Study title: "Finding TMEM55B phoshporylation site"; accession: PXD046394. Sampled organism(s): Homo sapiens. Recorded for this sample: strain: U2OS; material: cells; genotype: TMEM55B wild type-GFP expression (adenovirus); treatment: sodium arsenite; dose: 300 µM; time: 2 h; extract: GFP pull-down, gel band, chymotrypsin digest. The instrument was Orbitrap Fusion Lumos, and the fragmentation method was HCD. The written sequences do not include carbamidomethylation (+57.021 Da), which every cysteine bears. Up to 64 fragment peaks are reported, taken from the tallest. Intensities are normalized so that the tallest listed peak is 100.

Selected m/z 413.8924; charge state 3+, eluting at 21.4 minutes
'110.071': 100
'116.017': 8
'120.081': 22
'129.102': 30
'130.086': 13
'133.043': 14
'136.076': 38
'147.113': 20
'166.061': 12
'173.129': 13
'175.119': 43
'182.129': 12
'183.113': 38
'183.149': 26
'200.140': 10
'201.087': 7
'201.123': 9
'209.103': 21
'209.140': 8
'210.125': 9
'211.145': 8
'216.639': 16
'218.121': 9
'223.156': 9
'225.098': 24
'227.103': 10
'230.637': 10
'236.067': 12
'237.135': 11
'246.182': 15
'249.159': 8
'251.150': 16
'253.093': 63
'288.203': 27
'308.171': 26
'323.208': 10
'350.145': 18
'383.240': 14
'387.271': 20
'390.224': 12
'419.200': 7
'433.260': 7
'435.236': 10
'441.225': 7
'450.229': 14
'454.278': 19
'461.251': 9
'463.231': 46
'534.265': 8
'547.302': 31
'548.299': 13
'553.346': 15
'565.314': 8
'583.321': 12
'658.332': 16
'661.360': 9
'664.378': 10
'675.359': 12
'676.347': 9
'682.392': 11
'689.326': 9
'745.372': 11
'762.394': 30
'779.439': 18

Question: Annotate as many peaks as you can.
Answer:
110.071: immonium H
133.043: immonium C(cam)
175.119: y(1)
200.140: a(2)
210.125: b(2)-18
230.637: b(4)-18^2
288.203: y(2)
323.208: b(3)-18
387.271: y(3)
441.225: y(7)-18^2
450.229: y(7)^2
461.251: b(4)-17
547.302: y(4)
565.314: b(5)
658.332: y(5)-17
675.359: y(5)
676.347: b(6)-17
745.372: y(6)-17
762.394: y(6)

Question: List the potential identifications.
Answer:
1. QVLHSQCVLR, 99%
Probably mixed in: DHPLPEVAHVK, charge 3, m/z 414.56; its peaks: y(1) 147.113, y(2) 246.182, b(2) 253.093, b(3) 350.145, y(3) 383.240, y(4) 454.278, b(4) 463.231, y(5) 553.346, y(6) 682.392, b(6) 689.326, y(7) 779.439